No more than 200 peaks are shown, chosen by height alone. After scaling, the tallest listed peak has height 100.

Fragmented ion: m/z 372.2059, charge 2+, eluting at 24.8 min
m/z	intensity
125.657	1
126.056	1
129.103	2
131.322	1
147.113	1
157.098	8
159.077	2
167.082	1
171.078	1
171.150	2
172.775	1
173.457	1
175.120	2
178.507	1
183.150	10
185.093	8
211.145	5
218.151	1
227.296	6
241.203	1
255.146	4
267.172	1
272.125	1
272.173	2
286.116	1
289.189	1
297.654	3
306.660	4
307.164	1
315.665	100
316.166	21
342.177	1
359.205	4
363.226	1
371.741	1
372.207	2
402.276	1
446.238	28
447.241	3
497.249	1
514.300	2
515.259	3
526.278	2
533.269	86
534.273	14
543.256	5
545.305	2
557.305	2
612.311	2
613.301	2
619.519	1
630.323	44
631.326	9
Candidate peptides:
  LPSSSPR, probability 0.99
Chemical formula: C31H54N10O11
Precursor error: -0.1 ppm
Share of listed intensity explained: 89%
Bonds covered: 6 of 6
Stretches of unproven order: none
Peak identities: 157.098 -> int. PS-CO, 167.082 -> int. PS-H2O, 175.120 -> y1+, 183.150 -> a2+, 185.093 -> int. PS, 211.145 -> b2+, 255.146 -> y2-NH3+, 272.125 -> int. PSS, 272.173 -> y2+, 306.660 -> y6-H2O++, 307.164 -> y6-H2O++ iso1, 315.665 -> y6++, 316.166 -> y6++ iso1, 342.177 -> y3-NH3+, 359.205 -> y3+, 372.207 -> precursor++, 446.238 -> y4+, 447.241 -> y4+ iso1, 515.259 -> y5-H2O+, 533.269 -> y5+, 534.273 -> y5+ iso1, 612.311 -> y6-H2O+, 613.301 -> y6-NH3+, 630.323 -> y6+, 631.326 -> y6+ iso1

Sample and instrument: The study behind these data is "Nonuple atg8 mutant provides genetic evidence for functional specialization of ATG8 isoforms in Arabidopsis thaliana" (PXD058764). The analysed material came from Arabidopsis thaliana. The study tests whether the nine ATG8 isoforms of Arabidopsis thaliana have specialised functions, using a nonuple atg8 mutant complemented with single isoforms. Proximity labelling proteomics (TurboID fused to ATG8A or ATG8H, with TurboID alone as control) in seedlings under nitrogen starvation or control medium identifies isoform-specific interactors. Experimental condition: strain: Col-0; material: seedlings, 7-day-old; extract: streptavidin pull-down of biotinylated proteins, on-bead trypsin digest. Enzymatic digestion was performed using trypsin. Spectra were acquired by HCD fragmentation; the instrument was Orbitrap Exploris 480.